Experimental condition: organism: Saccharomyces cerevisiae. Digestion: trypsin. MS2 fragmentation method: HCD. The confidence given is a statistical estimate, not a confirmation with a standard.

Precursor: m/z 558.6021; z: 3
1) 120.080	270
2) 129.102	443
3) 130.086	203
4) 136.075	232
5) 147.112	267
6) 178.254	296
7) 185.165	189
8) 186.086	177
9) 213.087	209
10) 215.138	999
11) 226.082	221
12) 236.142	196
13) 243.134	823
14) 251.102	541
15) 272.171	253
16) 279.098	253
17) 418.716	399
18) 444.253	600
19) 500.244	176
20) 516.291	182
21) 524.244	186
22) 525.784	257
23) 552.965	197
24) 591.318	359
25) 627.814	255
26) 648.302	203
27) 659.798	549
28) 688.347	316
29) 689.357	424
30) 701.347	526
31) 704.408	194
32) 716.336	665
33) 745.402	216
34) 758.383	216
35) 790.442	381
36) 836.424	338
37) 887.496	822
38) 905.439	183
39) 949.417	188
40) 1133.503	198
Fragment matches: y5 at 648.302 | y9 at 1133.503 | y11(2+) at 659.798 | y12(2+) at 716.336 | b2 at 243.134 | a2 at 215.138 | Imm-Y at 136.075
Assignment: LELGQGQYHSIEHY
P(correct): 0.85
PTMs: none | Molecular formula: C75H108N20O24 | Mass error: -0.0 ppm | Bonds covered: 4 of 13 | Precursor neutral mass: 1672.784 Da | Cleavage: one end was not made by the enzyme